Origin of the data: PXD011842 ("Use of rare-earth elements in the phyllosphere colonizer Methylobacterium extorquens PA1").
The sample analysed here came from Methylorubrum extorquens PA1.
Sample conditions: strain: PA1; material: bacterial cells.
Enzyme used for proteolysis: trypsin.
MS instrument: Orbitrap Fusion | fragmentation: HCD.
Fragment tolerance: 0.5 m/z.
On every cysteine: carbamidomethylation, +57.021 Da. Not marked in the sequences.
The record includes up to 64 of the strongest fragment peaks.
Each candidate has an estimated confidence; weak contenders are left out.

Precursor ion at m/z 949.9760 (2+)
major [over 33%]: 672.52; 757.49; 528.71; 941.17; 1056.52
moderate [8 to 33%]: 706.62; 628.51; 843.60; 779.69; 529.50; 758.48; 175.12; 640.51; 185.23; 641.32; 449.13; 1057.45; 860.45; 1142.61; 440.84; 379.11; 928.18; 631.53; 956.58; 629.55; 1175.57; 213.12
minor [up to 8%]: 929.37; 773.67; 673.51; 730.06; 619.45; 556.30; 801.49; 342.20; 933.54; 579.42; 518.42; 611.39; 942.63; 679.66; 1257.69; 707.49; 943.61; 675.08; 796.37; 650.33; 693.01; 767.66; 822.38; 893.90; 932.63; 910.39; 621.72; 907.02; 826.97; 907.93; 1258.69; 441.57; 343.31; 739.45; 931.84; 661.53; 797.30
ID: VLEVDTADLADEPARER
Match confidence: 0.99
Modified residues: none; Chemical formula: C79H131N23O31; Monoisotopic mass: 1897.9381 Da; Precursor mass error: -0.4 ppm; Explained intensity: 58%; Backbone bonds with an ion: 9 of 16; Protein: Putative transcriptional regulator, TetR family (KEC54_21235, A0A1P8QQF8); Location: 91-107; Species: Methylorubrum extorquens; Precursor neutral mass: 1897.937 Da
Peak assignments:
| m/z | ion |
|---|---|
| 175.12 | y1 |
| 628.51 | y5 |
| 757.49 | y6 |
| 1056.52 | y9 |
| 528.71 | y9^2 |
| 672.52 | y12^2 |
| 730.06 | y13^2 |
| 779.69 | y14^2 |
| 213.12 | b2 |
| 342.20 | b3 |
| 556.30 | b5 |
| 843.60 | b8 |
| 956.58 | b9 |
| 1142.61 | b11 |
| 611.39 | y5-17 |
| 739.45 | y6-18 |
| 185.23 | a2 |
| 941.17 | precursor-18^2 |
| 629.55 | y5 13C |
| 758.48 | y6 13C |
| 1057.45 | y9 13C |